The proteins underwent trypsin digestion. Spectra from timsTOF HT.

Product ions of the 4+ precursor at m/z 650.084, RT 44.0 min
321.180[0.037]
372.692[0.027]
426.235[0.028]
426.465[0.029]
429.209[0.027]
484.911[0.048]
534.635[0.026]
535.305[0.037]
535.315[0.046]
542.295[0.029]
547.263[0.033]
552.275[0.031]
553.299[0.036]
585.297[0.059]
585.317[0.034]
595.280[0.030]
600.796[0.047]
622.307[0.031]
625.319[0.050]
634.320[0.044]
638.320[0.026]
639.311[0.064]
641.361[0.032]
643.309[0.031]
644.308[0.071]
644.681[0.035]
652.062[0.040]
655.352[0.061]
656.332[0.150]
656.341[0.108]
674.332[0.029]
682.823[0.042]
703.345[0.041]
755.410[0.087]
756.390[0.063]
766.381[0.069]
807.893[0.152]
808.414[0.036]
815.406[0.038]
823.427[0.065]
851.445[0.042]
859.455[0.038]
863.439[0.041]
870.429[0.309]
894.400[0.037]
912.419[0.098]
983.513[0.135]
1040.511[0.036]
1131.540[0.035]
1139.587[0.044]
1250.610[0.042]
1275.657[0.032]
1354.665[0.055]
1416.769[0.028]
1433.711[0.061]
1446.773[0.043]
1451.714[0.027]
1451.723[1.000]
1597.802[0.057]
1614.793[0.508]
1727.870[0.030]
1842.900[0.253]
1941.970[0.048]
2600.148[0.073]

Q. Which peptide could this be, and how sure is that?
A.
- NLKNDAVDIYPSQVKDMMTISSK 0.99

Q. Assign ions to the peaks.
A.
321.180: y3
429.209: KNDA internal
535.305: y5
585.297: b5
625.319: y11-H2O 2+
634.320: y11 2+
638.320: b6-H2O
639.311: b6-NH3
656.332: b6
755.410: b7
807.893: y14 2+
870.429: b8
894.400: y8-H2O
912.419: y8
983.513: b9
1040.511: y9
1139.587: y10
1250.610: y11-NH3
1354.665: y12
1433.711: y13-H2O
1451.723: y13
1614.793: y14
1727.870: y15
1842.900: y16
1941.970: y17

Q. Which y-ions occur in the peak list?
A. y3, y5, y8, y9, y10, y11, y12, y13, y14, y15, y16 and y17.

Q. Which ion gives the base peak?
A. mz=1451.723; ion=y13; description=the last 13 residues (PSQVKDMMTISSK), charge 1+

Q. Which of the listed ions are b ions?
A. b5, b6, b7, b8 and b9.

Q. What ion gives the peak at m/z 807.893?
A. The ion y14 2+ gives the peak at m/z 807.893; it corresponds to the last 14 residues (YPSQVKDMMTISSK), charge 2+.